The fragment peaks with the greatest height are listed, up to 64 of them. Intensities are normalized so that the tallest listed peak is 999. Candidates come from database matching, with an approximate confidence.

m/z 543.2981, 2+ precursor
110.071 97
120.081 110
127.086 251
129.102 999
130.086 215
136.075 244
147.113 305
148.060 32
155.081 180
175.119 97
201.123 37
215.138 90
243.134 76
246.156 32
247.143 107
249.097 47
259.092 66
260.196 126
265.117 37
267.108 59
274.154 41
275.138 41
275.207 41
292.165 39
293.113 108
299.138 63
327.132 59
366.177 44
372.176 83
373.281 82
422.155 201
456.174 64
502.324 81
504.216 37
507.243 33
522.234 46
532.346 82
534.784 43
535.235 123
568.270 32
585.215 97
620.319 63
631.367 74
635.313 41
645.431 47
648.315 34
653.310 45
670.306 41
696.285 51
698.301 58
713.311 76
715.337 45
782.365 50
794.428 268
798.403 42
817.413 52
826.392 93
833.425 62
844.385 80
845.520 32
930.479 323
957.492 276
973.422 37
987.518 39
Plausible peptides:
1) KYYEELLK [99%]
Elemental formula: C52H80N10O15; Theoretical neutral mass: 1084.5805 Da; Matched intensity: 56%; Protein match: Protein FAM91A1 (Fam91a1, Q3UVG3); Residues: 62-69; Order taken from the database: none
Peak labels:
mz,ion
129.102,y1-H2O
130.086,y1-NH3
136.075,imm(Y)
147.113,y1
260.196,y2
274.154,b2-H2O
275.138,b2-NH3
292.165,b2
372.176,internal-EEL
373.281,y3
422.155,internal-YEE
456.174,internal-YYE
502.324,y4
534.784,precursor-NH3(2+)
535.235,internal-YEEL
585.215,internal-YYEE
631.367,y5
696.285,b5-NH3
713.311,b5
794.428,y6
798.403,a6
826.392,b6
957.492,y7

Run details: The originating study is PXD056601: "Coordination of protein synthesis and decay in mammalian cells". organism=Mus musculus. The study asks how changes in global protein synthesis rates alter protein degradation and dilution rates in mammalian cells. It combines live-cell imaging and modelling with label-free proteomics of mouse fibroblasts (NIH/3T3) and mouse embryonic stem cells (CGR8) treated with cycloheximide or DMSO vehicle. The proteins had been digested by trypsin. MS instrument: Orbitrap Exploris 480 | fragmentation: HCD.